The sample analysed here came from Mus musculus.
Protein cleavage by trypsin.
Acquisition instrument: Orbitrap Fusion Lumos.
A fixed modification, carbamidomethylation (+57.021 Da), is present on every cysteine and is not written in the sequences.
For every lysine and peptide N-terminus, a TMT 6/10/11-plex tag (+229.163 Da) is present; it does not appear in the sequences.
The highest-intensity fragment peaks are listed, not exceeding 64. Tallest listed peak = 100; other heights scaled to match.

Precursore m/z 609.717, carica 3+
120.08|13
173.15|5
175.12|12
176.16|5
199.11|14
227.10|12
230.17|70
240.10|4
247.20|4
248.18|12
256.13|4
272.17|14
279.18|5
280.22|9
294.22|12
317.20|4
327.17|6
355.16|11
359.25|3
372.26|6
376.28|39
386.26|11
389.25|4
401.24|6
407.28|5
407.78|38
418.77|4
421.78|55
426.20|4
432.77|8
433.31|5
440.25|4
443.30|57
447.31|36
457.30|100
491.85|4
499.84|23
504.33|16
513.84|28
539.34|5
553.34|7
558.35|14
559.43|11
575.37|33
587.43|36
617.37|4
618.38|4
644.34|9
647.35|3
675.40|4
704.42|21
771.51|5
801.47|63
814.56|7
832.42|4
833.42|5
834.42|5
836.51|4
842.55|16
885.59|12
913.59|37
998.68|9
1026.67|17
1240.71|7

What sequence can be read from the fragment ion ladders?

Precursor m/z 609.717, charge 3+, neutral mass 1826.129 Da.

y series from the C-terminal end, starting value H2O + H+ (19.018):
y1 376.28: +357.26 = K(+229.16)
y2 447.31: +71.03 = A
y3 575.37: +128.06 = Q
y4 704.42: +129.05 = E
y5 801.47: +97.05 = P
y? 1240.71: +439.24 = an unassigned stretch
From the final y ion to the whole peptide (MH+): 586.43 = K(+229.16) with the terminal +229.16

Take a proton (1.007) as the start and read the b series from the N-terminus:
b1 587.43: +586.42 = K(+229.16) with the terminal +229.16
b3 771.51: +184.08 = a gap that may be P + S (this step gives no order)
b4 842.55: +71.04 = A
b5 913.59: +71.04 = A
b6 1026.67: +113.08 = L/I

From these steps alone: K[184.08 Da]AALPEQAK. Any L could be I.

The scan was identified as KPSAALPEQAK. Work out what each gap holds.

- PS: calculated 184.085, observed 184.08
Total: 1826.123 Da calculated, 1826.129 Da from the precursor.

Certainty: high
Marked peaks: 199.11 -> int. PE-CO | 227.10 -> int. PE | 230.17 -> whole tag | 256.13 -> int. PSA | 294.22 -> b1++ | 327.17 -> int. PSAA | 355.16 -> int. PEQ | 359.25 -> y1-NH3 | 376.28 -> y1 | 386.26 -> b3++ | 401.24 -> y5++ | 421.78 -> b4++ | 426.20 -> int. PEQA | 440.25 -> int. PSAAL | 447.31 -> y2 | 457.30 -> b5++ | 513.84 -> b6++ | 558.35 -> y3-NH3 | 559.43 -> a1 | 575.37 -> y3 | 587.43 -> b1 | 618.38 -> b8-NH3++ | 704.42 -> y4 | 771.51 -> b3 | 801.47 -> y5 | 814.56 -> a4 | 842.55 -> b4 | 885.59 -> a5 | 913.59 -> b5 | 998.68 -> a6 | 1026.67 -> b6 | 1240.71 -> y10